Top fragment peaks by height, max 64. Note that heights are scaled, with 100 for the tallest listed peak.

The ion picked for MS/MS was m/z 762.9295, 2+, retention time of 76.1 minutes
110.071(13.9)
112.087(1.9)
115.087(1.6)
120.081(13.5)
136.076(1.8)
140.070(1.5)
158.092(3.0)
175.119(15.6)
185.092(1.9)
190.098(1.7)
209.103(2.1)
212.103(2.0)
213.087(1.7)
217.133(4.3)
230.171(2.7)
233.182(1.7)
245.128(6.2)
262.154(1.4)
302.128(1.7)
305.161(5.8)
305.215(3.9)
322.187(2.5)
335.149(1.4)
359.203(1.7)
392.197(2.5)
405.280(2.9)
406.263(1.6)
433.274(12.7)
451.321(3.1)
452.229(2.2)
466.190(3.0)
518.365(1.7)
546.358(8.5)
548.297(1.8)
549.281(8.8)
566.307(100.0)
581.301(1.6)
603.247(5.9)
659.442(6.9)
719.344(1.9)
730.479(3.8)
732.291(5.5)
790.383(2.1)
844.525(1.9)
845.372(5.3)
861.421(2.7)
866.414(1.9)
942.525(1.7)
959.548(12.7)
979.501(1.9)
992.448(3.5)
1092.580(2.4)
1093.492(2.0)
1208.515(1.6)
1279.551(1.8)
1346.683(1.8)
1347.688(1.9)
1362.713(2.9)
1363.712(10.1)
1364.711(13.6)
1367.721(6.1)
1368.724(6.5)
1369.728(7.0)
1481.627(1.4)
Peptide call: [+304.2071]-QLLANDPFFR, 0.99
Modifications: a TMTpro tag on the N-terminus; Chemical formula: C65[13C]7H110N16[15N]2O18; Precursor error: +1.5 ppm; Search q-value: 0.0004; From protein: Atypical kinase COQ8B, mitochondrial (COQ8B, Q96D53); Protein positions: 299-308; Taxon: Homo sapiens; Neutral mass: 1523.844 Da
Peak identities:
| m/z | ion |
|---|---|
| 175.119 | y1 |
| 322.187 | y2 |
| 566.307 | y4 |
| 866.414 | y7 |
| 979.501 | y8 |
| 1092.580 | y9 |
| 433.274 | b1 |
| 546.358 | b2 |
| 659.442 | b3 |
| 730.479 | b4 |
| 844.525 | b5 |
| 959.548 | b6 |
| 158.092 | y1-17 |
| 305.161 | y2-17 |
| 452.229 | y3-17 |
| 548.297 | y4-18 |
| 549.281 | y4-17 |
| 942.525 | b6-17 |
| 405.280 | a1 |
| 518.365 | a2 |
| 185.092 | int(DP-28) |
| 213.087 | int(DP) |
| 217.133 | int(PF-28) |
| 245.128 | int(PF) |
| 392.197 | int(PFF) |
| 112.087 | Imm-R-17 |
| 120.081 | Imm-F |
| 305.215 | tag ion |

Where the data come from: The material is from Homo sapiens. Conditions of this sample: material: cells. The digesting enzyme was trypsin. The data were collected using HCD fragmentation.